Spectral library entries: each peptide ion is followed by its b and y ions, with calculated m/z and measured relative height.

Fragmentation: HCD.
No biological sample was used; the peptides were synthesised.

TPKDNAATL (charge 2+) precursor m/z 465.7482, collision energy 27
132.102[30] (y1)
199.108[6] (b2)
233.150[100] (y2)
314.158[12] (b6++)
349.677[12] (b7++)
400.201[21] (b8++)
556.273[6] (b5)
627.310[51] (b6)
698.347[98] (b7)
732.389[6] (y7)
799.394[35] (b8)

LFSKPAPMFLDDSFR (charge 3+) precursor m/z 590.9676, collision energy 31
175.119[7] (y1)
261.160[21] (b2)
287.173[1] (b5++)
322.187[3] (y2)
322.692[1] (b6++)
371.218[23] (b7++)
376.682[4] (y6++)
409.219[31] (y3)
436.739[3] (b8++)
450.217[2] (y7++)
476.287[2] (b4)
510.273[3] (b9++)
524.246[37] (y4)
564.263[19] (y9++)
573.340[1] (b5)
599.782[2] (y10++)
639.273[100] (y5)
644.377[13] (b6)
648.308[10] (y11++)
712.356[3] (y12++)
752.357[57] (y6)
755.872[8] (y13++)
829.406[6] (y14++)
872.470[29] (b8)
899.426[35] (y7)
1019.538[15] (b9)
1030.466[7] (y8)
1127.519[12] (y9)
1198.556[2] (y10)
1295.609[13] (y11)

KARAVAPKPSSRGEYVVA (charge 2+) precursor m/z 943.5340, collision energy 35
189.123[9] (y2)
200.139[8] (b2)
356.240[83] (b3)
427.278[25] (b4)
526.346[34] (b5)
597.383[70] (b6)
625.378[75] (b12++)
694.436[8] (b7)
718.410[100] (b14++)
799.942[34] (b15++)
822.531[74] (b8)
843.968[46] (y16++)
849.476[71] (b16++)
879.487[20] (y17++)
899.010[86] (b17++)
1064.537[45] (y10)
1192.632[12] (y11)
1289.685[89] (y12)
1360.722[43] (y13)
1459.790[12] (y14)
1530.828[15] (y15)

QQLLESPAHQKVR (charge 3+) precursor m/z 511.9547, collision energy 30
175.119[24] (y1)
257.124[17] (b2)
274.187[4] (y2)
334.204[41] (y5++)
369.722[5] (y6++)
402.282[13] (y3)
418.248[77] (y7++)
461.764[100] (y8++)
526.286[95] (y9++)
530.341[34] (y4)
582.828[91] (y10++)
639.370[85] (y11++)
667.400[30] (y5)
703.399[5] (y12++)
738.437[17] (y6)
835.490[26] (y7)
922.522[12] (y8)
1051.564[5] (y9)

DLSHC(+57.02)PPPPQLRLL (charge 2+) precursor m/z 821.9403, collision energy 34
132.102[2] (y1)
229.118[4] (b2)
245.186[2] (y2)
401.287[3] (y3)
418.771[3] (y7++)
453.209[19] (b4)
467.298[4] (y8++)
515.824[7] (y9++)
613.240[23] (b5)
664.369[2] (y11++)
739.482[5] (y6)
836.535[12] (y7)
933.588[20] (y8)
1030.641[100] (y9)
1190.671[18] (y10)

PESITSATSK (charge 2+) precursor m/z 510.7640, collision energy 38
147.113[97] (y1)
227.103[100] (b2)
234.145[52] (y2)
314.135[48] (b3)
335.193[36] (y3)
406.230[17] (y4)
493.262[56] (y5)
594.309[64] (y6)
707.393[14] (y7)
794.425[69] (y8)
923.468[52] (y9)

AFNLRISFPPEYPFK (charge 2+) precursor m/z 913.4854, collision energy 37
147.113[33] (y1)
219.113[7] (b2)
294.181[48] (y2)
333.156[11] (b3)
391.234[95] (y3)
446.240[2] (b4)
523.793[7] (b9++)
554.297[30] (y4)
572.319[6] (b10++)
602.341[18] (b5)
636.840[2] (b11++)
780.393[7] (y6)
802.457[15] (b7)
877.445[21] (y7)
949.525[69] (b8)
1024.514[2] (y8)
1046.578[3] (b9)
1143.631[2] (b10)
1272.674[100] (b11)
1435.737[18] (b12)

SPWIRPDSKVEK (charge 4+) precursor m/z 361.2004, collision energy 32
147.113[100] (y1)
185.092[16] (b2)
276.155[50] (y2)
295.679[37] (y5++)
375.224[69] (y3)
479.769[12] (y8++)
536.311[78] (y9++)
590.351[13] (y5)
629.351[27] (y10++)
802.430[16] (y7)

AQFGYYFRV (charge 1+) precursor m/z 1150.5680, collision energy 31
200.103[71] (b2)
274.187[24] (y2)
347.171[28] (b3)
404.193[36] (b4)
421.256[31] (y3)
567.256[75] (b5)
584.319[18] (y4)
730.320[56] (b6)
747.382[18] (y5)
804.404[22] (y6)
877.388[24] (b7)
951.472[34] (y7)
1033.489[100] (b8)

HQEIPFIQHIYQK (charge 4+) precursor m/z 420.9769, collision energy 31
147.113[21] (y1)
266.125[60] (b2)
275.171[8] (y2)
391.885[16] (y9+++)
395.167[100] (b3)
408.722[4] (y6++)
438.235[28] (y3)
465.264[10] (y7++)
508.251[39] (b4)
538.798[17] (y8++)
551.319[14] (y4)
587.324[25] (y9++)
643.866[3] (y10++)
688.378[26] (y5)
816.436[14] (y6)
929.520[20] (y7)
1076.589[9] (y8)